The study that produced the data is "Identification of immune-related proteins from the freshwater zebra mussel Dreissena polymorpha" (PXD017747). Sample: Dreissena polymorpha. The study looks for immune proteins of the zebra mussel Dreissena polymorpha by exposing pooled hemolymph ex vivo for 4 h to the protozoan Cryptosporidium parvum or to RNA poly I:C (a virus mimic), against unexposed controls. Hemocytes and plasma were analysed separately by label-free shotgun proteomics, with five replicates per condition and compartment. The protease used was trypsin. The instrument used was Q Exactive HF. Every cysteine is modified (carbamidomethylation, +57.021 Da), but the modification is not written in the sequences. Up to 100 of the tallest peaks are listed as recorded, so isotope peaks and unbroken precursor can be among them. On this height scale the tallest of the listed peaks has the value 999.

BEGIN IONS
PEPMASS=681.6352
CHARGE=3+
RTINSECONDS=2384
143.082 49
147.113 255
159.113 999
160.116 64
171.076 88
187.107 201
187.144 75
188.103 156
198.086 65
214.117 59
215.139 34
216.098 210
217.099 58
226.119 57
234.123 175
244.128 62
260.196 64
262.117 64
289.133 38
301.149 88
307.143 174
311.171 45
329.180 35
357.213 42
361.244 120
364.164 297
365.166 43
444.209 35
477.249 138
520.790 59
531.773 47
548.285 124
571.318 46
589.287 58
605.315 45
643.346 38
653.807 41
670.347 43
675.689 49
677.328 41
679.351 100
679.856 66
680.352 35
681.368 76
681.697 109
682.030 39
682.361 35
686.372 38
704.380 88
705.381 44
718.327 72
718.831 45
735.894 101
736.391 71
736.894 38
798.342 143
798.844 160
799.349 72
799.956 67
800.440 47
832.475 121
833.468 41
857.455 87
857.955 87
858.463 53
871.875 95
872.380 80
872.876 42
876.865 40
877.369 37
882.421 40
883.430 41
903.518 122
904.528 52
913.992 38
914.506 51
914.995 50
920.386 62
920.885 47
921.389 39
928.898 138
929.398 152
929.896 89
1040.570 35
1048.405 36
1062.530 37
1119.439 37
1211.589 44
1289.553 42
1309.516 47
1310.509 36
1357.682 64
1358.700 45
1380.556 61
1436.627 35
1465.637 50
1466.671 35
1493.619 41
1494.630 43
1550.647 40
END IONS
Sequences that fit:
1. SVNFCEEDRQTEALGCK [high, 99%]
PTMs: only the fixed ones
Share of listed intensity explained: 51%
Backbone bonds with an ion: 13 of 16
Protein: Uncharacterized protein (DPMN_031324, A0A9D4RH80)
Protein positions: 3010-3026
Neutral mass: 2041.884 Da
Explained peaks: 147.113 [y1], 159.113 [a2], 160.116 [a2 M+1], 187.107 [b2], 214.117 [internal VN], 234.123 [internal NF-CO], 262.117 [internal NF], 289.133 [y2-H2O], 301.149 [b3], 307.143 [y2], 364.164 [y3], 365.166 [y3 M+1], 477.249 [y4], 531.773 [y9^2], 548.285 [y5], 589.287 [y10^2], 653.807 [y11^2], 677.328 [y6], 718.327 [y12^2], 718.831 [y12^2 M+1], 798.342 [y13^2], 798.844 [y13^2 M+1], 799.349 [y13^2 M+2], 871.875 [y14^2], 872.380 [y14^2 M+1], 872.876 [y14^2 M+2], 920.386 [y15-NH3^2], 920.885 [y15-NH3^2 M+1], 921.389 [y15-NH3^2 M+2], 928.898 [y15^2], 929.398 [y15^2 M+1], 929.896 [y15^2 M+2], 1062.530 [y9]
Likely also present: NTLDKISETHAKVEDTLK [z=3] - 216.098 [b2], 260.196 [y2], 329.180 [b3], 361.244 [y3], 444.209 [b4], 605.315 [y5], 704.380 [y6], 832.475 [y7], 903.518 [y8], 1040.570 [y9]